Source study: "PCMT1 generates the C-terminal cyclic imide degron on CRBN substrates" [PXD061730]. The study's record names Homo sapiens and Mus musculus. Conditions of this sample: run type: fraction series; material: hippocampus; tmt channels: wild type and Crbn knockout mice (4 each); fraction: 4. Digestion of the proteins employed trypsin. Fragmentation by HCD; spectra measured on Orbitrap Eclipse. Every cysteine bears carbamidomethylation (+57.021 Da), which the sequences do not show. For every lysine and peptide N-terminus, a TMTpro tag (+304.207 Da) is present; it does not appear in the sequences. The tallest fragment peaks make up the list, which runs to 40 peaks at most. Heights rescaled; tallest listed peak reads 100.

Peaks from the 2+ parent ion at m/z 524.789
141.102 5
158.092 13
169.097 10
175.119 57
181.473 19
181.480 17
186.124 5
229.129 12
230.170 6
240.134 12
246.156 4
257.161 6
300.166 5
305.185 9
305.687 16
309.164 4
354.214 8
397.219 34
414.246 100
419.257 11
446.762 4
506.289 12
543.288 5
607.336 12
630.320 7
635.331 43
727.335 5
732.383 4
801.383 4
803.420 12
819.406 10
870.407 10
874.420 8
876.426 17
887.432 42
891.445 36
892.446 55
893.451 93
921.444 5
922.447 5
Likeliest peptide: NSEPAAR
Certainty: very high
Lower-ranked matches: none in contention
Modified residues: only the fixed ones
Molecular formula: C37[13C]7H74N12[15N]2O15
Share of listed intensity explained: 48%
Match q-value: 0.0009
Protein: Septin-9 (Septin9, Q80UG5)
Location: 70-76
Species: Mus musculus
Measured neutral mass: 1047.563 Da
Order taken from the database: none
Annotation:
141.102 5 internal PA-CO
158.092 13 y1-NH3
169.097 10 internal PA
175.119 57 y1
181.473 19 ?
181.480 17 ?
186.124 5 ?
229.129 12 y2-NH3
230.170 6 ?
240.134 12 internal PAA
246.156 4 y2
257.161 6 ?
300.166 5 y3-NH3
305.185 9 ?
305.687 16 ?
309.164 4 ?
354.214 8 ?
397.219 34 y4-NH3
414.246 100 y4
419.257 11 b1
446.762 4 ?
506.289 12 b2
543.288 5 y5
607.336 12 a3
630.320 7 y6
635.331 43 b3
727.335 5 ?
732.383 4 b4
801.383 4 ?
803.420 12 b5
819.406 10 ?
870.407 10 ?
874.420 8 ?
876.426 17 ?
887.432 42 ?
891.445 36 ?
892.446 55 ?
893.451 93 ?
921.444 5 ?
922.447 5 ?